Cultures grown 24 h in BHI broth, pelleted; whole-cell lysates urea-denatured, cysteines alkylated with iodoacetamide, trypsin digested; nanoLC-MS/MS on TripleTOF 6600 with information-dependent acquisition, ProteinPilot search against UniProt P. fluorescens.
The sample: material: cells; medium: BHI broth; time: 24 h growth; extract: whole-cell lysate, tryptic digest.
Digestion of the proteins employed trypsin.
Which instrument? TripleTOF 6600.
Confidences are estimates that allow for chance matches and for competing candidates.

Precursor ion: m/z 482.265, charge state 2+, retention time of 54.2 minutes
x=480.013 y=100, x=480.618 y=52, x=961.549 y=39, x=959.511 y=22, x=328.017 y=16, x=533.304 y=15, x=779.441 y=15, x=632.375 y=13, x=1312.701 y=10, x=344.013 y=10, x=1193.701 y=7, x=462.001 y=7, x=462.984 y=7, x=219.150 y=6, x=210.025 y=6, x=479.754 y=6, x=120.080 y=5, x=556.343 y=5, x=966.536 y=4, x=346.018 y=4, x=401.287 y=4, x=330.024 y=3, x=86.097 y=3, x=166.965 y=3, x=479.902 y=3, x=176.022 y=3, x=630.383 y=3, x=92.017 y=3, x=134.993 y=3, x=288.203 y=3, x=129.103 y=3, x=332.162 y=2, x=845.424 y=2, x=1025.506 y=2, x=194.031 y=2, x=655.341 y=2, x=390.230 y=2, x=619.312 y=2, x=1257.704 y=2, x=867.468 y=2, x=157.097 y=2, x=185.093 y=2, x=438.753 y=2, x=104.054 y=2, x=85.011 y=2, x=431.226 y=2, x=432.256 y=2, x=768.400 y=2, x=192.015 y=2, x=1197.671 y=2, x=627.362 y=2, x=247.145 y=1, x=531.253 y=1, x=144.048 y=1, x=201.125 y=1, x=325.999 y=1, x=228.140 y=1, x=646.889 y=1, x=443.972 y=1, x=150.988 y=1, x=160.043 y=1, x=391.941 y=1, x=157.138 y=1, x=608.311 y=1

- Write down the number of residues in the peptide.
  Residues: 9.

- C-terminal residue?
  Residue: arginine (R).

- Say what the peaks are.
  86.097 immonium L/I | 120.080 immonium F | 157.097 a2 | 185.093 b2 | 288.203 y2 | 332.162 b3 | 390.230 y7^2 | 431.226 b4 | 432.256 y4 | 438.753 y8^2 | 533.304 y5 | 619.312 b6 | 632.375 y6 | 779.441 y7

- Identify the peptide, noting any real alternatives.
  SPFVTSGLR
Posterior probability: 99%